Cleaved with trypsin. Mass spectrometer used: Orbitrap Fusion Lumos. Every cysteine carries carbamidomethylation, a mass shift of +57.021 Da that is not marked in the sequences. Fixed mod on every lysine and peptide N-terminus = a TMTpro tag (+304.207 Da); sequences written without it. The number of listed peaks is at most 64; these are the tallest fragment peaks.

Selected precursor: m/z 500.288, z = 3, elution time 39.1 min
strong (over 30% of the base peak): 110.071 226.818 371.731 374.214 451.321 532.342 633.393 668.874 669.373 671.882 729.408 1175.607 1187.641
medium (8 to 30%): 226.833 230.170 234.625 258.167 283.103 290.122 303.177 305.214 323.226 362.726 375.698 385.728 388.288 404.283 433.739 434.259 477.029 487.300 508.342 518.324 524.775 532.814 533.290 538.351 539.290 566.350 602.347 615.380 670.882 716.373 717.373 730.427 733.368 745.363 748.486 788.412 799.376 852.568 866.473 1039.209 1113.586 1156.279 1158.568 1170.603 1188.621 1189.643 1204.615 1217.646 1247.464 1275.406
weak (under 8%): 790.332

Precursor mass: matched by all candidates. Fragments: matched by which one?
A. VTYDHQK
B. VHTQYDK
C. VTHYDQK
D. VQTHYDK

D
b and y ions matched: 3 for A, 6 for B, 3 for C and 10 for D.

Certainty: 0.99
Annotation: imm H = 110.071, tag ion = 305.214, b4^2 = 385.728, b1 = 404.283, y4^2 = 433.739, y1 = 451.321, b6^2 = 524.775, b2 = 532.342, y6-H2O^2 = 539.290, y2 = 566.350, b3-H2O = 615.380, b3 = 633.393, y3 = 729.408, y4 = 866.473